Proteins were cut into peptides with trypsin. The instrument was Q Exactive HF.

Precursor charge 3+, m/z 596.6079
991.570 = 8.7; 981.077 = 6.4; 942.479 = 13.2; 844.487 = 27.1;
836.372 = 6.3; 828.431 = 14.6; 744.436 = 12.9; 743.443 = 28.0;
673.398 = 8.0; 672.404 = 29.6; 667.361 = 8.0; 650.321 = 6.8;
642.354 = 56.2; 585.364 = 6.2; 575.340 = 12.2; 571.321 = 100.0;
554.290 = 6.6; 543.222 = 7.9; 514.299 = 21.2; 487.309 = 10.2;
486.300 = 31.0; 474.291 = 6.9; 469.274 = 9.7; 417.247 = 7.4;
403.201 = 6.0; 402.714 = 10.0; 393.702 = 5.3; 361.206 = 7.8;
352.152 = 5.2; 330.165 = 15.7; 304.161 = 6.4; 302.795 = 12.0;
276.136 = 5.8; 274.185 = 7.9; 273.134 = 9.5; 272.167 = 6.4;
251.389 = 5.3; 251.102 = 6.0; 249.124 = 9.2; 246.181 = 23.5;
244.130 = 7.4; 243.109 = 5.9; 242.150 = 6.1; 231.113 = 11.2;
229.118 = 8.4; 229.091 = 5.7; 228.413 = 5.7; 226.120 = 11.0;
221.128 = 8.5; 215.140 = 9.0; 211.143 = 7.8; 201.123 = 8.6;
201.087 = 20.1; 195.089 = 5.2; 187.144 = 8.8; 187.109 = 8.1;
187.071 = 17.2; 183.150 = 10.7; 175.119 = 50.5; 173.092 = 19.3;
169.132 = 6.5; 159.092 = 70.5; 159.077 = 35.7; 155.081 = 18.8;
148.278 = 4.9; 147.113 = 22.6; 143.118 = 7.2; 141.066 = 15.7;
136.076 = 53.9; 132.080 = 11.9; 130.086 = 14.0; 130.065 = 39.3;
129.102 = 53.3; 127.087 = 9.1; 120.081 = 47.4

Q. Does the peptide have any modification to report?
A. Yes, the peptide bears oxidation on M6.

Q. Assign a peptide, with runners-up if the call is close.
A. DANNQM[Oxidation]GVNWAGPIER, very strong, 99%

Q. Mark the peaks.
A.
159.077 → a2
159.092 → Imm-W
175.119 → y1
187.071 → b2
226.120 → int AGP
304.161 → y2
417.247 → y3
514.299 → y4
543.222 → b5
554.290 → y5-17
571.321 → y5
642.354 → y6
828.431 → y7
942.479 → y8